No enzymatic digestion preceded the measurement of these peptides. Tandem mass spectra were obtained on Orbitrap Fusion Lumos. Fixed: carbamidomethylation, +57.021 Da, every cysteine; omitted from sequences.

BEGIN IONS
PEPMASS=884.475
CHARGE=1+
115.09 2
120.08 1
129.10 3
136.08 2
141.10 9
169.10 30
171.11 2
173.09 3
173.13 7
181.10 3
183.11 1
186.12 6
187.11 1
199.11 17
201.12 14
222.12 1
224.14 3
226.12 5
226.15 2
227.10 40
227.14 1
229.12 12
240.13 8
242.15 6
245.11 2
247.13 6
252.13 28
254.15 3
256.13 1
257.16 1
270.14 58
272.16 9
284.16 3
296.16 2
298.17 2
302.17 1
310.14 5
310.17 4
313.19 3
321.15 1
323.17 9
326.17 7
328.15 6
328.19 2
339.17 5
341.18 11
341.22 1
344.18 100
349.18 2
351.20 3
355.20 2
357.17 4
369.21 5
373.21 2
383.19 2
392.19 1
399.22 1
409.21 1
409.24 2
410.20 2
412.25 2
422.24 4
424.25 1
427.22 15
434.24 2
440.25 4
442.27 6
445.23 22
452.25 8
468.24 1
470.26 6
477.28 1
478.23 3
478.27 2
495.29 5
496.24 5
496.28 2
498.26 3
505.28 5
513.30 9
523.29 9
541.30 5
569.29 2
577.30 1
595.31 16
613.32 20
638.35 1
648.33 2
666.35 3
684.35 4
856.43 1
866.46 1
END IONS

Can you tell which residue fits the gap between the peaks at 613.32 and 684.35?
The residue matching the gap of 71.03 is alanine (A), residue mass 71.04.

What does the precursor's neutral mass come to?
883.468 Da, the result of (m/z minus 1.00728) times 1.

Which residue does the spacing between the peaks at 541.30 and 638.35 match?
Peak-to-peak difference 97.05; matches proline (P), residue mass 97.05.

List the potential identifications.
1. SLAPATPEV [99%]

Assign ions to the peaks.
173.13 (a_2); 201.12 (b_2); 229.12 (y_2-18); 240.13 (int. APA); 247.13 (y_2); 252.13 (int. PAT-18); 270.14 (int. PAT); 272.16 (b_3); 310.14 (int. TPE-18); 326.17 (y_3-18); 328.15 (int. TPE); 341.18 (int. APAT); 341.22 (a_4); 344.18 (y_3); 351.20 (b_4-18); 369.21 (b_4); 412.25 (a_5); 422.24 (b_5-18); 427.22 (y_4-18); 440.25 (b_5); 445.23 (y_4); 496.24 (int. PATPE); 498.26 (y_5-18); 513.30 (a_6); 523.29 (b_6-18); 541.30 (b_6); 595.31 (y_6-18); 613.32 (y_6); 638.35 (b_7); 666.35 (y_7-18); 684.35 (y_7); 866.46 (p-18)

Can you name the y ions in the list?
y2, y3, y4, y6 and y7.